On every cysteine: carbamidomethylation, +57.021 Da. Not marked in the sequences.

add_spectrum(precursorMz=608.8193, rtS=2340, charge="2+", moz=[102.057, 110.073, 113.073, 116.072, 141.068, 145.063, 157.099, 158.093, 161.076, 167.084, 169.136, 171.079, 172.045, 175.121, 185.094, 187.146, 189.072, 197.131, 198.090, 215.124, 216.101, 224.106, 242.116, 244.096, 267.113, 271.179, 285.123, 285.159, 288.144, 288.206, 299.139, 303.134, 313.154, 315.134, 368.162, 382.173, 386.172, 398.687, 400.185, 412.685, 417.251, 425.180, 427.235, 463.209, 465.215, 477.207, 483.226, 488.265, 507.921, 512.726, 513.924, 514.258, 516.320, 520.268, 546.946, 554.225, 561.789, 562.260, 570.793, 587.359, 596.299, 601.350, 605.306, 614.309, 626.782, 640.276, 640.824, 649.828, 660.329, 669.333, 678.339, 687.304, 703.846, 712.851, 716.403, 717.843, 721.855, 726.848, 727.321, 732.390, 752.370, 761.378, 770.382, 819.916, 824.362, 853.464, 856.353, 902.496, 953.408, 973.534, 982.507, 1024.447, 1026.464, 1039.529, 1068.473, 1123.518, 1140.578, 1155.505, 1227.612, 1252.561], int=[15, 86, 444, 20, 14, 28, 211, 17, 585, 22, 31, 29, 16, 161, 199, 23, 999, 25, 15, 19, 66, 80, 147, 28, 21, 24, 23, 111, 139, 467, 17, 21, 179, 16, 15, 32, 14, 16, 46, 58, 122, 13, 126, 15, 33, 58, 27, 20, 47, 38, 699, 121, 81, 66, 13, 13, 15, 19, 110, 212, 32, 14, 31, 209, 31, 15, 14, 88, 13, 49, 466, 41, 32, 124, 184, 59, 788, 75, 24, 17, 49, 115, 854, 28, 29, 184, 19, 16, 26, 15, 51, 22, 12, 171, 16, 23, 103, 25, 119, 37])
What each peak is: 102.057 = immonium E, 158.093 = y1-NH3, 175.121 = y1, 216.101 = a2, 244.096 = b2, 315.134 = b3, 488.265 = y4, 601.350 = y5, 732.390 = y6, 902.496 = y8, 973.534 = y9
Plausible peptides:
  NEAGLMIGQQR (confidence 0.90)
Modifications: none; Molecular formula: C49H85N17O17S; Bond coverage: 6 of 10; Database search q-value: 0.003; From protein: Gamma-glutamyl phosphate reductase (proA, A0AAW9JQR3); Organism: Carnobacterium maltaromaticum; Residues the ladder does not order: N1-E2, G4-L5, G8-Q10
Probable second peptide in the scan: GMVPSGASTGEHEAVELR [z=3] - 189.072 = b2, 288.206 = y2, 417.251 = y3, 516.320 = y4, 587.359 = y5, 716.403 = y6, 853.464 = y7, 982.507 = y8, 1039.529 = y9, 1140.578 = y10, 1227.612 = y11

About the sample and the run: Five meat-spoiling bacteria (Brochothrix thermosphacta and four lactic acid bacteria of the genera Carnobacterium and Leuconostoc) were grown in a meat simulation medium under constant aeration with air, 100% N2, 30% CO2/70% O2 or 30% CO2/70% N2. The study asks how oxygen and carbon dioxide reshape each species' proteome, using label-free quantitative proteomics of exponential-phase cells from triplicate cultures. Recorded for this sample: material: bacterial cells; medium: meat simulation medium; time: exponential growth phase. Protease used: trypsin. Measured on Q Exactive HF-X (HCD).